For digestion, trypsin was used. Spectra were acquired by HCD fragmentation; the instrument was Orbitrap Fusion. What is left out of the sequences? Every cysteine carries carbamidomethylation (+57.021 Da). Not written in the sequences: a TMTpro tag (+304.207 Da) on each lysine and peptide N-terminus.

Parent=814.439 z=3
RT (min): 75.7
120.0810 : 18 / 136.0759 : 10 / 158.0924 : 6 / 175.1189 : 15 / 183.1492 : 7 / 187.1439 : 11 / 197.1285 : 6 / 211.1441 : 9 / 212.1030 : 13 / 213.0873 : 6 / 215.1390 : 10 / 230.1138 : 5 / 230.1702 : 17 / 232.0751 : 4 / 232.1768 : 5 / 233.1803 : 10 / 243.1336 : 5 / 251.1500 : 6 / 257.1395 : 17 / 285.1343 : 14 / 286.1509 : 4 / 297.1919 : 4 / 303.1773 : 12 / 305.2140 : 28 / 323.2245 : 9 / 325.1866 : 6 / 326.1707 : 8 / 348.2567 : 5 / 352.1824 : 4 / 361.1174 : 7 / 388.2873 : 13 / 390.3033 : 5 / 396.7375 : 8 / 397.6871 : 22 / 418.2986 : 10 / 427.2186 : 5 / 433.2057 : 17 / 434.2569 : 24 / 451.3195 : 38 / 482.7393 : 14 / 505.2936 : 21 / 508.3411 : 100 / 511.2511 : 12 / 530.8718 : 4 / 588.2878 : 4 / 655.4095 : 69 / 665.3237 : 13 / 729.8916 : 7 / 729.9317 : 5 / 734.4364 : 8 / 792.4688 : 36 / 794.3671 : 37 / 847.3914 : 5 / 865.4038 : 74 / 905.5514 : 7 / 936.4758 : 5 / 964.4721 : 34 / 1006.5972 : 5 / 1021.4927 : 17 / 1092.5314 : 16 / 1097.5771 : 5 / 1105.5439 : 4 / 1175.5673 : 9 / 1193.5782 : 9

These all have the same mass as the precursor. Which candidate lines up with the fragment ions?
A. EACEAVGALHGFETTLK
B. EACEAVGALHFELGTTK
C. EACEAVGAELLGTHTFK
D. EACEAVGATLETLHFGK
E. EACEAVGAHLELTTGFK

Option D: EACEAVGATLETLHFGK.

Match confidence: confident, 99%
Ion assignments: {"imm. F": 120.08, "TL-CO internal": 187.14, "TL-H2O internal": 197.13, "GAT-H2O internal": 212.10, "TL internal": 215.14, "GAT internal": 230.11, "AC internal": 232.08, "LE internal": 243.13, "LH internal": 251.15, "HF-CO internal": 257.14, "HF internal": 285.13, "cleaved tag": 305.21, "ACE internal": 361.12, "y4^2+": 396.74, "b1": 434.26, "y1": 451.32, "b2": 505.29, "y2": 508.34, "y3": 655.41, "b3": 665.32, "y4": 792.47, "b4": 794.37, "b5-H2O": 847.39, "b5": 865.40, "y5": 905.55, "a6": 936.48, "b6": 964.47, "y6": 1006.60, "b7": 1021.49, "b8": 1092.53, "b9-H2O": 1175.57, "b9": 1193.58}